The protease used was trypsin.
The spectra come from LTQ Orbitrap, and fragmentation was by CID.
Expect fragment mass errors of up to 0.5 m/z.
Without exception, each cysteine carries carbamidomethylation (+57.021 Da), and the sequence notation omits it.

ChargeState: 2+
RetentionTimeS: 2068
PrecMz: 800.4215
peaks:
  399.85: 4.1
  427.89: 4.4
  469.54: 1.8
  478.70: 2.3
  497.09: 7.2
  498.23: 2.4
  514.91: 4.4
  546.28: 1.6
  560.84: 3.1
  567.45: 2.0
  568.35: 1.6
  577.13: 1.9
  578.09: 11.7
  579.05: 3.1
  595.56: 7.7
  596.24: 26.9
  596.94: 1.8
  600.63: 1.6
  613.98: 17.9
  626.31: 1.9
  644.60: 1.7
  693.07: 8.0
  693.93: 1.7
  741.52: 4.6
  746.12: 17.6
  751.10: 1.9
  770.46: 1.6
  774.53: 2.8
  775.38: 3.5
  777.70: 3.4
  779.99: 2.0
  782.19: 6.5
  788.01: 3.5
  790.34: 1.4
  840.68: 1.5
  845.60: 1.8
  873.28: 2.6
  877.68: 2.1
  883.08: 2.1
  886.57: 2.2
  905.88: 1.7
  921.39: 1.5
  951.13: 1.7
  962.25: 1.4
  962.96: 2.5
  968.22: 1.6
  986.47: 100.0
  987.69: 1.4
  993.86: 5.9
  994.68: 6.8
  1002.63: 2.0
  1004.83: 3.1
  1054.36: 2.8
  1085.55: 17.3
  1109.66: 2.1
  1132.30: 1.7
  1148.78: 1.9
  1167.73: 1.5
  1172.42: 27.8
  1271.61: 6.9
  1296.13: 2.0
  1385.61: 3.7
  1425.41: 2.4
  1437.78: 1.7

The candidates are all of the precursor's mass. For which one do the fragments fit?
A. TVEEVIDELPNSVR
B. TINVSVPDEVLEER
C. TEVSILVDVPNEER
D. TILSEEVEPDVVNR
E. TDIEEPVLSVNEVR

Candidate B.

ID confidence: 99%
Marked peaks:
b5-H2O 497.09
y10-H2O++ or y10-NH3++ 578.09
b6-H2O 596.24
b6 613.98
y12++ or b7-H2O 693.07
y6 774.53
y8 986.47
b10 1054.36
y9 1085.55
y10 1172.42
y11 1271.61
y12 1385.61
b13 1425.41